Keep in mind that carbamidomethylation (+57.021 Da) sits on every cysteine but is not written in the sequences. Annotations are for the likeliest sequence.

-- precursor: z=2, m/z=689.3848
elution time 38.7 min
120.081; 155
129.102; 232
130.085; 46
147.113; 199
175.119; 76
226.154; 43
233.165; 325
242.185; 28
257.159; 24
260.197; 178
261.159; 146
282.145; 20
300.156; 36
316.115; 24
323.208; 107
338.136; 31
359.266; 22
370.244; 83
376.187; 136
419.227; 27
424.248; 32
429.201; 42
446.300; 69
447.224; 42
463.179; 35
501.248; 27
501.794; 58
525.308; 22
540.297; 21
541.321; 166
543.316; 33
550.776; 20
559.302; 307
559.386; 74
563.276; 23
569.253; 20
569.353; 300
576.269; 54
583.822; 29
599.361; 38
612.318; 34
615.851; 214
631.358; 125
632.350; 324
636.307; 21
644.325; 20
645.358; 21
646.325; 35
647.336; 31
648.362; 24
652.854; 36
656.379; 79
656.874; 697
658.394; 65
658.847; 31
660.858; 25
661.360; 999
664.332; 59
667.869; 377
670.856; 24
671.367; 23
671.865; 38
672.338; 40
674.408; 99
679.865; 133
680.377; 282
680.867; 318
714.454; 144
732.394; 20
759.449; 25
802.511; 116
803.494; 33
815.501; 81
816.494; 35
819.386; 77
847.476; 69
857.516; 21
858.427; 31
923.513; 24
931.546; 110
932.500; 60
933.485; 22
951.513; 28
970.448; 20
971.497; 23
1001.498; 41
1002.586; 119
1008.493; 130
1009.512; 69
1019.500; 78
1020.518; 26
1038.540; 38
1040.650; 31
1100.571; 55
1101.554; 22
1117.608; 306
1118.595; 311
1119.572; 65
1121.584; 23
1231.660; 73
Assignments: 147.11 y(1) +K, 260.20 y(2) +L, 359.27 y(3) +V, 446.30 y(4) +S, 559.39 y(5) +I, 674.41 y(6) +D, 802.51 y(7) +K, 931.55 y(8) +E, 1002.59 y(9) +A, 501.79 y(9)++, 1117.61 y(10) +D, 559.30 y(10)++, 615.85 y(11)++ +L, 261.16 b(2) +FL, 376.19 b(3) +D, 447.22 b(4) +A, 576.27 b(5) +E, 819.39 b(7) +KD, 1019.50 b(9) +IS, 1118.60 b(10) +V, 1231.66 b(11) +L, 129.10 y(1)-H2O, 130.09 y(1)-NH3, 242.19 y(2)-H2O, 1001.50 b(9)-H2O, 501.25 b(9)-H2O++, 1100.57 b(10)-H2O, 1101.55 b(10)-NH3, 550.78 b(10)-H2O++, 233.17 a(2), 419.23 a(4), 680.38 parent-H2O++, 680.87 parent-NH3++, 300.16 int(LDA), 316.12 int(DAE), 429.20 int(LDAE), 120.08 imm(F)
Suggested sequence: FLDAEKDISVLK
Confidence: confident
Modifications: none; Molecular formula: C63H104N14O20; Bonds covered: 11 of 11; Residues whose order the peaks leave open: none

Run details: Conditions of this sample: run type: standard. Fragmentation used: HCD. The sample consists of synthetic peptides.